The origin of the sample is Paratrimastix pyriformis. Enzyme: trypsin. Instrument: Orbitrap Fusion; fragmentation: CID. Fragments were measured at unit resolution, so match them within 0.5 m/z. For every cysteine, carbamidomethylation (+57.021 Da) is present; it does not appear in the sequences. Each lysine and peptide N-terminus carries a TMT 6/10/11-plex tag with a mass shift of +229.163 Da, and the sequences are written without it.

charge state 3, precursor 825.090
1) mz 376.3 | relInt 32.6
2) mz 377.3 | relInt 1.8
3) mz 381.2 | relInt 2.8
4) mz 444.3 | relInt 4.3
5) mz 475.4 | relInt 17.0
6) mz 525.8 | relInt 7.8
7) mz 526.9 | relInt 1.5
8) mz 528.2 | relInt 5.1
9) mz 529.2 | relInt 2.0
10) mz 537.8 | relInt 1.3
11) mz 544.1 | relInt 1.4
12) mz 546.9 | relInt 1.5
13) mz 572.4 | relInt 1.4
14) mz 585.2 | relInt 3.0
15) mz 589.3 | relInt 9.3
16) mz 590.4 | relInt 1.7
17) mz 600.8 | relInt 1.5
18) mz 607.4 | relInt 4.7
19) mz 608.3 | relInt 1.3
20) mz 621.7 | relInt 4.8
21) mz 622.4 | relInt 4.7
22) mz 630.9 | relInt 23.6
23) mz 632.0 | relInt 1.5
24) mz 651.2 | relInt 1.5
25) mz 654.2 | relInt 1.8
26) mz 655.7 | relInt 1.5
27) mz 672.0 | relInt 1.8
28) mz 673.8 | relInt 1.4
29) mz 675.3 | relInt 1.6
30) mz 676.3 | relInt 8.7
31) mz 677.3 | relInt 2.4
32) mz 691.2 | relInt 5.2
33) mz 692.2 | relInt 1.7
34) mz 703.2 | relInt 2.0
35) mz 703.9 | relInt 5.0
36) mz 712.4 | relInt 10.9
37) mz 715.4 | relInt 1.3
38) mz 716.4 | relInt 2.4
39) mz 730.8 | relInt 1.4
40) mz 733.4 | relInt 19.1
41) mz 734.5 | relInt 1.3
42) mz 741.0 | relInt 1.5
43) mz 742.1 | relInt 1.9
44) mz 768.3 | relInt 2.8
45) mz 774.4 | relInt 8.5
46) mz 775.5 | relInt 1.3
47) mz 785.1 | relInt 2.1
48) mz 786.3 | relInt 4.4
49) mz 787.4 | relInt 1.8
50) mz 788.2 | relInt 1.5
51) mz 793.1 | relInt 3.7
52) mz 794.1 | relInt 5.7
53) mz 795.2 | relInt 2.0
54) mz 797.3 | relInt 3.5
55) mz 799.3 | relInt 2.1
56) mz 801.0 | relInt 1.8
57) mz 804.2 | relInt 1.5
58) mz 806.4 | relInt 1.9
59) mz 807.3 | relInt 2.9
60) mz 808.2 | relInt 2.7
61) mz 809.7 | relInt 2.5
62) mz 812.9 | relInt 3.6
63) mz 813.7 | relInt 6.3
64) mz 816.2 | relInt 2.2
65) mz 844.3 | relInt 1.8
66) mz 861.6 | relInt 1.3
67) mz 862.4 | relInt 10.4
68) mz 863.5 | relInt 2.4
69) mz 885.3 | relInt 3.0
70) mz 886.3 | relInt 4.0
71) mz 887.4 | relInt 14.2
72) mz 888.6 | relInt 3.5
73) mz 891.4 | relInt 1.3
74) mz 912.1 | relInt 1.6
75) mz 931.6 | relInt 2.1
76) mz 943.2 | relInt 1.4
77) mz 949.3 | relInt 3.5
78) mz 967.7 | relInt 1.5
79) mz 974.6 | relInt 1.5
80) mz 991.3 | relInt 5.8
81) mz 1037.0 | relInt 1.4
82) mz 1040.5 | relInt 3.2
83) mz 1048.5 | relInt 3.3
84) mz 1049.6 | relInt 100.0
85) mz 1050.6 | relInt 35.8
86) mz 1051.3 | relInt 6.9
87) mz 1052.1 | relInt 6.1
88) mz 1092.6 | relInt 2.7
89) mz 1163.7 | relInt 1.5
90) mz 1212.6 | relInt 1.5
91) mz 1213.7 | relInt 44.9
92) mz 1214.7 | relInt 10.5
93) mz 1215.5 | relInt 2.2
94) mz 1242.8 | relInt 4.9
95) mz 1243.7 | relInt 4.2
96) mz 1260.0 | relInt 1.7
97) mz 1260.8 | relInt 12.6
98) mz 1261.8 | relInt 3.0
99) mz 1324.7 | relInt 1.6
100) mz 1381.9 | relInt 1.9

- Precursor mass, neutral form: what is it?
  Neutral mass: 2472.248 Da; formula: (m/z − 1.00728) × 3.

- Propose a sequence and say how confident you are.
  1. NESDVLYYPATEEGSNVK (confidence 99%)

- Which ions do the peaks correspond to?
  y1 at 376.3; y1 iso1 at 377.3; y2 at 475.4; y3 at 589.3; y3 iso1 at 590.4; y10++ at 630.9; y4 at 676.3; y4 iso1 at 677.3; y11++ at 712.4; y5-NH3 at 716.4; y5 at 733.4; y5 iso1 at 734.5; b5 at 774.4; b5 iso1 at 775.5; y12++ at 794.1; y6 at 862.4; y6 iso1 at 863.5; b6 at 887.4; b6 iso1 at 888.6; b17++ at 1049.6; y8 at 1092.6; b8 at 1213.7; b8 iso1 at 1214.7; y10 at 1260.8; y10 iso1 at 1261.8

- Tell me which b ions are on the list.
  b5, b6, b8 and b17.

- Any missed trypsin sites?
  The peptide contains none.